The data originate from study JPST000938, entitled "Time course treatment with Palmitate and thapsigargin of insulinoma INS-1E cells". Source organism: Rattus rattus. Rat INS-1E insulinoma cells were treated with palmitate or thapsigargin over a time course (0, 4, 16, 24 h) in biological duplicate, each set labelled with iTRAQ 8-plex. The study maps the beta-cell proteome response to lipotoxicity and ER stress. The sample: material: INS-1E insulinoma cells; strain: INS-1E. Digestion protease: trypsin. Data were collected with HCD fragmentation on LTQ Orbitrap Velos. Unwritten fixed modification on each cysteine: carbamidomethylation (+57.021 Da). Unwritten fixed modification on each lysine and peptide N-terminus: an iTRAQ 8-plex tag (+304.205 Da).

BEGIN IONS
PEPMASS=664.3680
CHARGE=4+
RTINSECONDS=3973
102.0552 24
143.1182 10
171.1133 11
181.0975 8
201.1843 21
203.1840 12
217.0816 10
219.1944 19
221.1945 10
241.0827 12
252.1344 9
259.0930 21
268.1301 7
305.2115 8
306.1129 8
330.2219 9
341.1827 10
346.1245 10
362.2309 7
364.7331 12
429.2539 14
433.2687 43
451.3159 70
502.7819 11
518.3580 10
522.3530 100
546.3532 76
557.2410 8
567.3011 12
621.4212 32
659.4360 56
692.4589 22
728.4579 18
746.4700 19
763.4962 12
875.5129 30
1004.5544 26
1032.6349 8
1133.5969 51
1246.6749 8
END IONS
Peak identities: 451.3159 y1, 522.3530 y2, 621.4212 y3, 692.4589 y4, 763.4962 y5, 1032.6349 y8, 362.2309 b1, 433.2687 b2, 546.3532 b3, 659.4360 b4, 746.4700 b5, 875.5129 b6, 1004.5544 b7, 1133.5969 b8, 1246.6749 b9, 728.4579 b5-H2O, 518.3580 a3, 143.1182 AV-CO internal, 171.1133 AV internal, 217.0816 SE internal, 241.0827 EE-H2O internal, 259.0930 EE internal, 306.1129 AM(+15.99)S internal, 341.1827 PTAA internal, 346.1245 SEE internal, 102.0552 immonium E, 305.2115 whole tag
Leading candidate: GAILSEEELAAM(+15.99)SPTAAAVAK (0.99)
Mods: oxidation on M12
Theoretical neutral mass: 2653.4458 Da
Cleavages seen: 15 of 20
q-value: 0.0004
Precursor neutral mass: 2653.443 Da
Residues the ladder does not order: A10-S13, P14-A16